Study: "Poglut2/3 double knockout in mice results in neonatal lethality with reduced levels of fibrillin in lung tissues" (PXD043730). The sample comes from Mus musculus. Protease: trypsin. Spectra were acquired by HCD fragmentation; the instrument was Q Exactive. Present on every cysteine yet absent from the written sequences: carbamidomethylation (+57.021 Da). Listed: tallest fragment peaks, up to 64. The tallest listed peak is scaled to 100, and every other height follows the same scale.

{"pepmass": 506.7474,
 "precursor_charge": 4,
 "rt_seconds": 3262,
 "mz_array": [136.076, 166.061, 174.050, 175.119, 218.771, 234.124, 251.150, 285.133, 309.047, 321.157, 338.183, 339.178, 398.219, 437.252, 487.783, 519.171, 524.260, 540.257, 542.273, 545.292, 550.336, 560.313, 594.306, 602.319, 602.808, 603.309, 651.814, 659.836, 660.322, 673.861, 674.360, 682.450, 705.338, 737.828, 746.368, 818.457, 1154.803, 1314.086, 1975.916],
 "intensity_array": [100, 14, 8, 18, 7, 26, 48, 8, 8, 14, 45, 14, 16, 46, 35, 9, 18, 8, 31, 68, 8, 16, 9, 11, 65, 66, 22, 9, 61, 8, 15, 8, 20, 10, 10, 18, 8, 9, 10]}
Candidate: IHFSGYDN[+0.9840]DRPGNLVYR
Posterior probability: 99%
Theoretical neutral mass: 2022.9548 Da
Precursor error: +2.8 ppm
Share of listed intensity explained: 80%
Cleavages seen: 12 of 16
Protein's organism: Mus musculus
Observed mass: 2022.960 Da
Order not shown by the fragments: I1-H2, S4-G5, P11-N13
Ion assignments: 136.076 imm(Y) | 545.292 y9(2+) | 603.309 y10(2+) isotope | 602.808 y10(2+) | 660.322 y11(2+) | 251.150 b2 | 437.252 y3 | 338.183 y2 | 487.783 y8(2+) | 542.273 b5 | 234.124 b4-H2O(2+) | 651.814 y11-NH3(2+) | 705.338 b6 | 175.119 y1 | 818.457 y7 | 524.260 b5-H2O | 398.219 b3 | 321.157 y2-NH3 | 737.828 b13(2+) | 285.133 HF internal | 550.336 y4